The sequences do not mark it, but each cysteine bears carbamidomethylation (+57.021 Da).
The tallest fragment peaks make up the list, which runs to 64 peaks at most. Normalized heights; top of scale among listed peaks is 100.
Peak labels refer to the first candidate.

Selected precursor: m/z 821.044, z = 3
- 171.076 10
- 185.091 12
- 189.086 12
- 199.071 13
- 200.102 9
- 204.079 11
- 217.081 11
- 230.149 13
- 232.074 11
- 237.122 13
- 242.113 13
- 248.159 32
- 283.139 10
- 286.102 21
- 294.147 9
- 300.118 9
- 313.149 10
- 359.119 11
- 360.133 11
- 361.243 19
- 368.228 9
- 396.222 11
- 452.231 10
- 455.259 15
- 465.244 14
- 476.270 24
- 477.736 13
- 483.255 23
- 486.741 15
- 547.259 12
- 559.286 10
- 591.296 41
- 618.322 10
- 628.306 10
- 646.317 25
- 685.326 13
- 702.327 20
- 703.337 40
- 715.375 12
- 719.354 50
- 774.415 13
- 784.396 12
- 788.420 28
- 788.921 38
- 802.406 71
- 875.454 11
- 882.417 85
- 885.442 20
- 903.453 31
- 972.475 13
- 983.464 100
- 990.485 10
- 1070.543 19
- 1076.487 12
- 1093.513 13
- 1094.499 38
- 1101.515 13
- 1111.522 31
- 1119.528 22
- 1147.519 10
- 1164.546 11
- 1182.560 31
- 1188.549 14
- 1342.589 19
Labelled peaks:
171.076: TS-18 internal
185.091: b2
189.086: TS internal
199.071: SE-18 internal
200.102: AQ internal
204.079: CA-28 internal
217.081: SE internal
230.149: y2-18
232.074: CA internal
242.113: b3
248.159: y2
283.139: PGAG internal
313.149: b4
359.119: QDD internal
360.133: CAQ internal
361.243: y3
396.222: PGAGL internal
455.259: a6
465.244: b6-18
476.270: y4
483.255: b6
547.259: y9-18^2
559.286: PGAGLY internal
591.296: y5
618.322: a7
628.306: b7-18
646.317: b7
685.326: b8-18
702.327: y6-17
703.337: b8
719.354: y6
774.415: a9
784.396: b9-18
802.406: b9
875.454: a10
882.417: y7
885.442: b10-18
903.453: b10
972.475: b11-18
983.464: y8
990.485: b11
1093.513: y9-18
1094.499: y9-17
1101.515: b12-18
1111.522: y9
1119.528: b12
1164.546: y10-18
1182.560: y10
1342.589: y11
Peptide: SPGAGLYGVTSECAQTYQDDLTK, 0.95
Modified residues: only the fixed ones
Formula: C104H161N27O40S
Monoisotopic mass: 2460.1115 Da
Backbone bonds with an ion: 19 of 22
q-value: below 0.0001
Protein's organism: Sparus aurata
Order taken from the database: S1-P2, G5-L6, T22-K23

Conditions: Sample from Sparus aurata. Experimental condition: material: skin mucus; treatment: hypoxia. Digestion: trypsin. Acquired on Q Exactive.